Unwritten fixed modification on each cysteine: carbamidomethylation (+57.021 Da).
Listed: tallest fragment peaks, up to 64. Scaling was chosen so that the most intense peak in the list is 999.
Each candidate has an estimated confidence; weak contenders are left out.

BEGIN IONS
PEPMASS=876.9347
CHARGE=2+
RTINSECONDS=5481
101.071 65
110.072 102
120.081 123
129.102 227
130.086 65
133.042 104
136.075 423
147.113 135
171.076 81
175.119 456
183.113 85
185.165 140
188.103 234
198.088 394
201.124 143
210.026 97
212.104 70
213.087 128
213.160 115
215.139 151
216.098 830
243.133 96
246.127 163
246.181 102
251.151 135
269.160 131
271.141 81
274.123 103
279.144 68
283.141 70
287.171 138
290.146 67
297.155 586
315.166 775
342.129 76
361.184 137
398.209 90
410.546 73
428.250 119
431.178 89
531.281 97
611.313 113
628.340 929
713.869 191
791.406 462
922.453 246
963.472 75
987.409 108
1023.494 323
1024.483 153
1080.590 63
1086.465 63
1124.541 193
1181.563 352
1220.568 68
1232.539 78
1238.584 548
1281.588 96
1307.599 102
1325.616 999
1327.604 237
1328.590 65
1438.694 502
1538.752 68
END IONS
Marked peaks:
ion	m/z
y1 +R	175.119
y2 +D	290.146
y3 +A	361.184
y6 +PGI	628.340
y8 +M[Oxidation]F	922.453
y9 +T	1023.494
y10 +T	1124.541
y11 +G	1181.563
y12 +G	1238.584
y13 +S	1325.616
y14 +L	1438.694
b2 +NT	216.098
b3 +V	315.166
b4 +L	428.250
y12-H2O	1220.568
y13-H2O	1307.599
b2-H2O	198.088
b3-H2O	297.155
b7-H2O	611.313
a2	188.103
a3	287.171
internal TV-H2O	183.113
internal VL-CO	185.165
internal TV	201.124
internal VL	213.160
immonium F	120.081
Best match: NTVLSGGTTM[Oxidation]FPGIADR (possible); or NTVLSGGTTMFP[Oxidation]GIADR (possible)
Too few site-determining ions to place the modification firmly.
Neutral mass: 1751.855 Da

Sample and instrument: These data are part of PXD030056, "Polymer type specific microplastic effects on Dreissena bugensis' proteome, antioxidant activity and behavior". Sample organism: Dreissena rostriformis bugensis. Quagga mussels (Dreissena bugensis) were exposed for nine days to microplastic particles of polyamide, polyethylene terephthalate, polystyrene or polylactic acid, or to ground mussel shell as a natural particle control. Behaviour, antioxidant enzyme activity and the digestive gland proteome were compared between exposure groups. Sample details: material: digestive gland. Digest: trypsin. Recorded on Q Exactive HF-X.